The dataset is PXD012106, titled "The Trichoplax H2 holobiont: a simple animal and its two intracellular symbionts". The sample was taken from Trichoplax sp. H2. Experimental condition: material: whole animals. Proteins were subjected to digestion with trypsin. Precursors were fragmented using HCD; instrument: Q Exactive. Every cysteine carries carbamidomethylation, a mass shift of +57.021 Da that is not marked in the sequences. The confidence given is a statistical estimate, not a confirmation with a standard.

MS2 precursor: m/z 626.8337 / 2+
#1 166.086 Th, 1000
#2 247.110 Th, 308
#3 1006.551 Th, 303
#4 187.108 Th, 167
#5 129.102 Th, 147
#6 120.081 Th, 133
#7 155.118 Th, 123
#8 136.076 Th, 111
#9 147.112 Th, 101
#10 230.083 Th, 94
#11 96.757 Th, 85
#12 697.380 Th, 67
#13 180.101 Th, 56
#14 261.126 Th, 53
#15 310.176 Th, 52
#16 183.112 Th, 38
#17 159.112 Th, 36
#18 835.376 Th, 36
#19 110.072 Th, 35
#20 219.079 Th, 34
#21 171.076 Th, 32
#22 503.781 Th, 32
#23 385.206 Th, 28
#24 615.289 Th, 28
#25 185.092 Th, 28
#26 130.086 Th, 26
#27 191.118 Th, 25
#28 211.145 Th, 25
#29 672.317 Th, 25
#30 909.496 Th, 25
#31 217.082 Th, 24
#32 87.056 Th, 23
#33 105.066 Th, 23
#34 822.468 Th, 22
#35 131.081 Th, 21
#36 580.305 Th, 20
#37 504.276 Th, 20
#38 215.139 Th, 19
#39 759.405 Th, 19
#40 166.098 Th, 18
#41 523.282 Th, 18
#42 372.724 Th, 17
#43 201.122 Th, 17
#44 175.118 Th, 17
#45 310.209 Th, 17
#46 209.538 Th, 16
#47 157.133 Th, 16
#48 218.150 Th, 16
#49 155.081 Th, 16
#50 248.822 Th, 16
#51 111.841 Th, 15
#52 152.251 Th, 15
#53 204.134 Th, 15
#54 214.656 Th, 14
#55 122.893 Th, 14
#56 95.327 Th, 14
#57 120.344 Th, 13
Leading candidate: VM[+15.9949]PSTVVNVYK (firm)
Monoisotopic mass: 1251.6533 Da
Error: -0.4 ppm
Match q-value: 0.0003
Source protein: Beta-hexosaminidase (TRIADDRAFT_30868, B3S8D4)
Order not shown by the fragments: V1-M2, T5-V7, N8-V9
Fragment matches:
87.056 imm(N)
129.102 y1-H2O
130.086 y1-NH3
136.076 imm(Y)
147.112 y1
183.112 b2-CH4SO
247.110 b2
310.176 y2
385.206 PSTV internal
503.781 y9^2
523.282 y4
822.468 y7
909.496 y8
1006.551 y9